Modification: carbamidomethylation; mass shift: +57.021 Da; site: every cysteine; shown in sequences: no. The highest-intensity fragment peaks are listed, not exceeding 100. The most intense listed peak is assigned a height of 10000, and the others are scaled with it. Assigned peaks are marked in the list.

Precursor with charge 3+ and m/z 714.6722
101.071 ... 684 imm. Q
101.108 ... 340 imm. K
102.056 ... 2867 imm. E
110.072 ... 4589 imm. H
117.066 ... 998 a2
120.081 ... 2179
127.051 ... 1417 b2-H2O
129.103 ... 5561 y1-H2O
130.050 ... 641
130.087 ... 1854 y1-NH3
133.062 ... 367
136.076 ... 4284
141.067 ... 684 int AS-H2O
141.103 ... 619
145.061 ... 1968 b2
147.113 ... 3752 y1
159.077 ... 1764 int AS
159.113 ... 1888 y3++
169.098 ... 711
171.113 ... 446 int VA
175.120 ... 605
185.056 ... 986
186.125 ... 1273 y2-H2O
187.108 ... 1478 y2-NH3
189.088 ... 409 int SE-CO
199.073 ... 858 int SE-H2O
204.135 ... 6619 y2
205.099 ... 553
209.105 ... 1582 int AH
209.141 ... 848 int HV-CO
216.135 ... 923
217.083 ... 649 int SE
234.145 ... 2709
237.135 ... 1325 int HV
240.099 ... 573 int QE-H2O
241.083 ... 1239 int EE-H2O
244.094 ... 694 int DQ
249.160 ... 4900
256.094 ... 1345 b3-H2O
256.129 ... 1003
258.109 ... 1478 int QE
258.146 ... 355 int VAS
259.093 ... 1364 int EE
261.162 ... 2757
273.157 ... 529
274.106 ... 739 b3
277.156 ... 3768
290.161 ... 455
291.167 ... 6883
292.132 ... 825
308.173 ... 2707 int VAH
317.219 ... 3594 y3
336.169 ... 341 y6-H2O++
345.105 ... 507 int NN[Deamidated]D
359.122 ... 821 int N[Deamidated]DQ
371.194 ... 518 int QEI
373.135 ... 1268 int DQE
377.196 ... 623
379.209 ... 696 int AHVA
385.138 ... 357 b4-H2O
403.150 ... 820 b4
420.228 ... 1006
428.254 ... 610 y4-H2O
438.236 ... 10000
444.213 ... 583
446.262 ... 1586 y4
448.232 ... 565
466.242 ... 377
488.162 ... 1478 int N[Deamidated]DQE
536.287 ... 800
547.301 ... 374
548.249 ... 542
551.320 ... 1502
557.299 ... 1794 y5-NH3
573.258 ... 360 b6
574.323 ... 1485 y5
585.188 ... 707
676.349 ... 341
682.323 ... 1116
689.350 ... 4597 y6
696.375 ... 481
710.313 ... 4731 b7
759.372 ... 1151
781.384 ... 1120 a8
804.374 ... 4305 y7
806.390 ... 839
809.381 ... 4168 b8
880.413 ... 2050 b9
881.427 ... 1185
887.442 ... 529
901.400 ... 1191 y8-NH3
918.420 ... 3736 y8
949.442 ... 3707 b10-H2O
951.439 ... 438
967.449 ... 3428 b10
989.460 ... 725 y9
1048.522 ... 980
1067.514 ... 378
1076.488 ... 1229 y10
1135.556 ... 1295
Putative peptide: GSEEVAHVASVSANN[Deamidated]DQEIGK (secure, 98%)
Mods: deamidation on N15
Formula: C87H140N26O37
Matched intensity: 63%
From protein: Chaperonin GroEL (groEL, A0AA87TFM2)
Position in protein: 139-159
Observed mass: 2140.995 Da
Order not shown by the fragments: G1-S2, V5-A6

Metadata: Conditions of this sample: material: cell pellet. Protein digestion was performed with trypsin. Spectra were acquired on Q Exactive.